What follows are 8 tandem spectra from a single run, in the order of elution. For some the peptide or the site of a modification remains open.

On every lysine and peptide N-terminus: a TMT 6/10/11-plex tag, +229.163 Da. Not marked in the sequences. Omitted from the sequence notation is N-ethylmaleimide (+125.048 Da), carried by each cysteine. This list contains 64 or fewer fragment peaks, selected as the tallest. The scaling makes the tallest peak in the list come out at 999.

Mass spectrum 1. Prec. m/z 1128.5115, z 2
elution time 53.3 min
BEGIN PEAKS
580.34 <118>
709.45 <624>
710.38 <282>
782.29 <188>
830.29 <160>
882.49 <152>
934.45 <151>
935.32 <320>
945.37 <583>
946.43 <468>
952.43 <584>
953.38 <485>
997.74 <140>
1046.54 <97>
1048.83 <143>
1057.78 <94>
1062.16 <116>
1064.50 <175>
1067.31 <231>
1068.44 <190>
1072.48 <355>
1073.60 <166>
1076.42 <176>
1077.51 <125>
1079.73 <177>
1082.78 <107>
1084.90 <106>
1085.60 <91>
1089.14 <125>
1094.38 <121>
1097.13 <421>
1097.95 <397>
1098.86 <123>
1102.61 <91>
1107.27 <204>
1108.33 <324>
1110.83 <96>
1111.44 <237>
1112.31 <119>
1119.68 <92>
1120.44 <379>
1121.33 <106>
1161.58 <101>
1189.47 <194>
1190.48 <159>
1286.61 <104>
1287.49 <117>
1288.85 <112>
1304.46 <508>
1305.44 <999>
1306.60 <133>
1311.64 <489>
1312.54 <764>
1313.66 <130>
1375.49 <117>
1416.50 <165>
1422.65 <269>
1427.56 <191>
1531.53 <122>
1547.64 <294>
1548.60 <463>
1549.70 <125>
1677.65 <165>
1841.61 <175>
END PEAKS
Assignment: not identified

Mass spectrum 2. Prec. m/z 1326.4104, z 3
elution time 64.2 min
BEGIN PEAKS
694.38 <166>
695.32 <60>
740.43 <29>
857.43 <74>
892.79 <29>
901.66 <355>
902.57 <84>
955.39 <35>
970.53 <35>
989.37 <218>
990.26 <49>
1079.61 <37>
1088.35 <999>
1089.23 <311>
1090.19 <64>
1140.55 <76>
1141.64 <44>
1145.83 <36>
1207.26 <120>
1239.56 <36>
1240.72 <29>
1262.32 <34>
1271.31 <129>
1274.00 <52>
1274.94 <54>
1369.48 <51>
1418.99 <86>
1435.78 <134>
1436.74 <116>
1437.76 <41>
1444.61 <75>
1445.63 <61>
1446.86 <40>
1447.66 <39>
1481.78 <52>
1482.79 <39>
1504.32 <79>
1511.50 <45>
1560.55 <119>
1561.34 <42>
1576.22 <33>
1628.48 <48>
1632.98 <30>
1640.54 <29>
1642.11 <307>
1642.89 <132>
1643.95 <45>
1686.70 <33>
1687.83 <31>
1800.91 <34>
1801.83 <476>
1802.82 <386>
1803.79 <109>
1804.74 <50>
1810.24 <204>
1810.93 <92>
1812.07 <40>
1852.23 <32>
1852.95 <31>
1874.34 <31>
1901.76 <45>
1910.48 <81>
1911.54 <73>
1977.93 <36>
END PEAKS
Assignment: QPIEEEASSKEDPTPSKPVVGIIYPPPEVR at M+1
Estimated confidence: near certain, 99%
Formula: C171[13C]12H294N39[15N]3O55
Fragment matches: y6 (694.38); y6 M+1 (695.32); y7 (857.43); b12^2 (901.66); b6 (955.39); y8 (970.53); y16^2 (989.37); y18^2 (1088.35); y10 (1140.55); y10 M+1 (1141.64); y19^2 (1145.83); y29^3 (1207.26); y11 (1239.56); y11 M+1 (1240.72); b17^2 (1271.31); b20^2 (1418.99); y13 (1435.78); y13 M+1 (1436.74); y24^2 (1511.50); b23^2 (1560.55); b24-H2O^2 (1632.98); y26^2 (1640.54); b24^2 (1642.11); y29-H2O^2 (1800.91); b12 (1801.83); b12 M+1 (1802.82); y29^2 (1810.24)

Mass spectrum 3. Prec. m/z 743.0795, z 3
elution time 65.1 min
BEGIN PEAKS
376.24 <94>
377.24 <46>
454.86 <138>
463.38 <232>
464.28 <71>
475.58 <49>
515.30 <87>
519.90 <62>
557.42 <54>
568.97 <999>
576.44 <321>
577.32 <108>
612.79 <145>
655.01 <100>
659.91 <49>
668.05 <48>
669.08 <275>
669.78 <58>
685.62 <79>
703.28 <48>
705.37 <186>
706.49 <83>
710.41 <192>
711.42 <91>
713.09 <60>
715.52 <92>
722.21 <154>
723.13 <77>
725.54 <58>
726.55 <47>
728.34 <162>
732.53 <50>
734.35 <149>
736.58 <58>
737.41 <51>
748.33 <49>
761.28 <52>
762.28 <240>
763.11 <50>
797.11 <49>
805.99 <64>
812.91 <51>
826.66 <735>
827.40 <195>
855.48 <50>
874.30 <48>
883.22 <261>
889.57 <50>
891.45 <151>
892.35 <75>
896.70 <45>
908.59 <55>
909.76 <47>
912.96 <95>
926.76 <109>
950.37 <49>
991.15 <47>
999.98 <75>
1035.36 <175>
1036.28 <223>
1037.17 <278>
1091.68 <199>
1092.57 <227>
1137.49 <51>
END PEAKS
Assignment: GDARPAE[Dehydrated]IDSLWEISK
Estimated confidence: toss-up, 55%
Competing matches: GDARPAEID[Dehydrated]SLWEISK (long shot, 15%); GD[Dehydrated]ARPAEIDSLWEISK (long shot, 15%)
Taxon: Mus musculus
Fragment matches (best match): y1 (376.24); b7^2 (454.86); y2 (463.38); y2 M+1 (464.28); b9^2 (568.97); y3 (576.44); y3 M+1 (577.32); b10^2 (612.79); b11^2 (669.08); y4 (705.37); y4 M+1 (706.49); b12^2 (762.28); b13^2 (826.66); b14^2 (883.22); y5 or b7-NH3 (891.45); b7 (908.59); b15^2 (926.76); y7 (1091.68)

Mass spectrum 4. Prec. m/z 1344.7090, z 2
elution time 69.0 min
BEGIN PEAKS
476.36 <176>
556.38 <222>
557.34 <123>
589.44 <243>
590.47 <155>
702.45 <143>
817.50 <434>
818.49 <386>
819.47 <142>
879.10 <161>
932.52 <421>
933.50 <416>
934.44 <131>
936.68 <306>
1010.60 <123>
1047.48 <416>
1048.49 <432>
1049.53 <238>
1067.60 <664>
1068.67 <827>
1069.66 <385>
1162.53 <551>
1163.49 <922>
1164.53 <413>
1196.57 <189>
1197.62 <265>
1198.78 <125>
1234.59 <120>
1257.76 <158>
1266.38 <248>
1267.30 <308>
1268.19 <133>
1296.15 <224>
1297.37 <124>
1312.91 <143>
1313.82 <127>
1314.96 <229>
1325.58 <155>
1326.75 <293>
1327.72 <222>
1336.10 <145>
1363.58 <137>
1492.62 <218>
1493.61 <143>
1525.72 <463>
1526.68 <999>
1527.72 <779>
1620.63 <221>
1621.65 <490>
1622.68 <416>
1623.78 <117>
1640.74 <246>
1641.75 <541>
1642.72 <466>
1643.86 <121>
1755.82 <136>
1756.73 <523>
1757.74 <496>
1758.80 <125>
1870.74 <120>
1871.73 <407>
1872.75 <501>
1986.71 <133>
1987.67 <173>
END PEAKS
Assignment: FVLLDDDDAEEEGPKPGLGGR at M+1
Estimated confidence: near certain, 99%
Formula: C112[13C]8H189N27[15N]2O40; Taxon: Mus musculus
Fragment matches: b2 (476.36); y6 (556.38); b3 (589.44); b4 (702.45); b5 (817.50); b6 (932.52); y8 (1010.60); b7 (1047.48); y9 (1067.60); b8 (1162.53); y10 (1196.57); y11 (1325.58); p-NH3^2 (1336.10); y13 (1525.72); b12 (1620.63); y14 (1640.74); y15 (1755.82); b14-H2O (1756.73); b14-H2O M+1 (1757.74); y16 (1870.74)

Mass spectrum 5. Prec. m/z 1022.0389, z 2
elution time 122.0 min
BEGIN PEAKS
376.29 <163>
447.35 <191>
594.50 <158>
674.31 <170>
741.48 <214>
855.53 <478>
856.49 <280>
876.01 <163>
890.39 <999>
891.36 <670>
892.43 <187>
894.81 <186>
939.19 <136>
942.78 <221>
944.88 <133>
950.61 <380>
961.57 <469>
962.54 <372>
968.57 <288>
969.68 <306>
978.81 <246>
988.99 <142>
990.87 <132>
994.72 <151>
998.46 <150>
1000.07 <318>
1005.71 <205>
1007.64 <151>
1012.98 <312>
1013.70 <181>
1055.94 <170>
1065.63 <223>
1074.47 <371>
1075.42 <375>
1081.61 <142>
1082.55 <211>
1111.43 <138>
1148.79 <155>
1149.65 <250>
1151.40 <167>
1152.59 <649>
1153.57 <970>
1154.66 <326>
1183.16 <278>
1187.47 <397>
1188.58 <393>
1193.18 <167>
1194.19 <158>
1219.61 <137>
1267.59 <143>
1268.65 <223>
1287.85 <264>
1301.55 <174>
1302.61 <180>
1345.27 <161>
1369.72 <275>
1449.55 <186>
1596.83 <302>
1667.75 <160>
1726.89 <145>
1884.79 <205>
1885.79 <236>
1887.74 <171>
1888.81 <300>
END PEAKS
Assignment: SCETDALIN[Deamidated]FFAK
Estimated confidence: toss-up, 55%
Fragment matches: y1 (376.29); y2 (447.35); y3 (594.50); b3 (674.31); y4 (741.48); b5 (890.39); b5 M+1 (891.36); b6 (961.57); y6 (969.68); p-H2O^2 (1012.98); y7-NH3 (1065.63); b7 (1074.47); y7 (1082.55); y8 (1153.57); y8 M+1 (1154.66); b8 (1187.47); y9 (1268.65); b9 (1302.61); y10 (1369.72); b10 (1449.55); b11 (1596.83); b12 (1667.75); y12 (1726.89)

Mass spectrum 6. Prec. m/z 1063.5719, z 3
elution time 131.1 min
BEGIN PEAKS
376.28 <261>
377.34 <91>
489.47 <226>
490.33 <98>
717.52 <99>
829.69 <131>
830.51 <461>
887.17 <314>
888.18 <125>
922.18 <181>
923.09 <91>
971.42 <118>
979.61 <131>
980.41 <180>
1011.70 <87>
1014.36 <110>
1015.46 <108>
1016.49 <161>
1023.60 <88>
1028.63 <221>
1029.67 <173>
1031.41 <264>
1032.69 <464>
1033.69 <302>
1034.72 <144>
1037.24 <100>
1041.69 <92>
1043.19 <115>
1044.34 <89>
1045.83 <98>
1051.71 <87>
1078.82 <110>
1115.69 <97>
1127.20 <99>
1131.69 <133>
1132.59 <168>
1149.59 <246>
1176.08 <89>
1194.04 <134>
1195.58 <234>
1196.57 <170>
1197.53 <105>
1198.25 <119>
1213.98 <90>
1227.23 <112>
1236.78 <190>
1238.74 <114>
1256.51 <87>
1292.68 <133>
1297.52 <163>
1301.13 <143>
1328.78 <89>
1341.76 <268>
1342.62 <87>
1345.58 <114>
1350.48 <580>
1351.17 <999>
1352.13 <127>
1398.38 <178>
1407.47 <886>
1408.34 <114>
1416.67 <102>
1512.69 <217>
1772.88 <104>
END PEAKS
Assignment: TGPPGEEAQ[Deamidated]VTSQFIADVVDNSQVIK
Estimated confidence: toss-up, 60%
Competing matches: TGPPGEEAQVTSQ[Deamidated]FIADVVDNSQVIK (long shot, 15%)
Fragment matches (best match): y1 (376.28); y1 M+1 (377.34); y2 (489.47); y2 M+1 (490.33); b14^2 (830.51); b15^2 (887.17); b17^2 (980.41); y7 (1032.69); y7 M+1 (1033.69); y8 (1131.69); b21^2 (1194.04); b11 (1297.52); b23^2 (1301.13); y10-NH3 (1328.78); b24-H2O^2 (1341.76); y10 (1345.58); b24^2 (1350.48); b25-H2O^2 (1398.38); b25^2 (1407.47); y11 (1416.67); b13 (1512.69); b15 (1772.88)

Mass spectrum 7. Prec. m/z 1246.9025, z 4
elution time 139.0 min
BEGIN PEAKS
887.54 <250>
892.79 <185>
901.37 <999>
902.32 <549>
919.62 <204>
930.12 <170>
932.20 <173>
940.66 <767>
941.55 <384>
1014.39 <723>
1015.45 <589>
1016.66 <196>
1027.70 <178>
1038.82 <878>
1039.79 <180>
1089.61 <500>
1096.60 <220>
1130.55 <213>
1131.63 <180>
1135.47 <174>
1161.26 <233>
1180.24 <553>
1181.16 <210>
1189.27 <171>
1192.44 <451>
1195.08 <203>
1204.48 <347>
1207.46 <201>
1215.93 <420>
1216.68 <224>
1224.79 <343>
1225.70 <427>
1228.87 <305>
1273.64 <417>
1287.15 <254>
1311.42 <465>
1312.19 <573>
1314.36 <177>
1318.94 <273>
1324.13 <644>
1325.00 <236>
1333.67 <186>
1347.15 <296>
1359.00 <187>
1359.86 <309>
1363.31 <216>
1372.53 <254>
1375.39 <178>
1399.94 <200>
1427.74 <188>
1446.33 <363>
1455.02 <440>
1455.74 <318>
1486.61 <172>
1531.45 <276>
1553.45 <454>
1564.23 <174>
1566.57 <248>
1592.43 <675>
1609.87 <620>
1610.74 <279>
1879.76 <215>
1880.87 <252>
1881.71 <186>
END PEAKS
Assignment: NSNENLLPGYLKPETMVMMWTPVPNTEMSWDKEGK at M+1
Estimated confidence: toss-up, 45%
Competing matches: NSNENLLPGYLKPETMVMMWTPVPN[Deamidated]TEMSWDKEGK (long shot, 25%)
Fragment matches (best match): b6 (901.37); b6 M+1 (902.32); y4 (919.62); y12^2 (940.66); b7 or b14^2 (1014.39); y14^2 (1038.82); b16^2 (1130.55); b17^2 (1180.24); b19^2 (1311.42); y28^3 (1324.13); b11-NH3 (1427.74); b21^2 (1455.02); y12 (1879.76); y12 M+1 (1880.87)

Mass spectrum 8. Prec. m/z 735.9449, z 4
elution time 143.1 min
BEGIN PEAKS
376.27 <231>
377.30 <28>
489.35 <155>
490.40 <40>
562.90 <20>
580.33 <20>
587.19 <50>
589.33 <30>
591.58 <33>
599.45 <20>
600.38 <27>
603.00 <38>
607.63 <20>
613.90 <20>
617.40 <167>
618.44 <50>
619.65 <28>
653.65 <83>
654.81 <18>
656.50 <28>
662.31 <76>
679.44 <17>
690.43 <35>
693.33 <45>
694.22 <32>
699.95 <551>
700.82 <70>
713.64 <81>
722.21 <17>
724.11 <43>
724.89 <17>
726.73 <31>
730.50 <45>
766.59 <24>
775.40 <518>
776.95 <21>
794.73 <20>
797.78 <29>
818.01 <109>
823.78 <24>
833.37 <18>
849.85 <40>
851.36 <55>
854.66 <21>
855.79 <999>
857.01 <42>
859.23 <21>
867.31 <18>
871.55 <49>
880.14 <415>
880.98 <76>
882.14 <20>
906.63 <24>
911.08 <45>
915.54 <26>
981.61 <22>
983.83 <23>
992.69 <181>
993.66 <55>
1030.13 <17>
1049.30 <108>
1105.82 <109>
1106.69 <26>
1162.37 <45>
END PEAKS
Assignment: YPEDKITPENLPQILLQLK at M+1
Estimated confidence: near certain, 99%
Formula: C128[13C]12H230N27[15N]3O37
Fragment matches: y1 (376.27); y1 M+1 (377.30); y2 (489.35); y3-H2O (599.45); y3-NH3 (600.38); y3 (617.40); y3 M+1 (618.44); b7^2 (653.65); y4-NH3 (713.64); y4 (730.50); b9^2 (766.59); y12^2 (818.01); b11^2 (880.14); b13^2 (992.69); b14^2 (1049.30); b15^2 (1105.82); b16^2 (1162.37)

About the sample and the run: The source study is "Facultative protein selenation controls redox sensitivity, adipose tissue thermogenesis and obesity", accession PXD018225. Organism of origin: Mus musculus. The protease used was trypsin. MS2 spectra: CID, acquired on LTQ Orbitrap Velos. The fragment scans are low resolution (about ±0.5 m/z).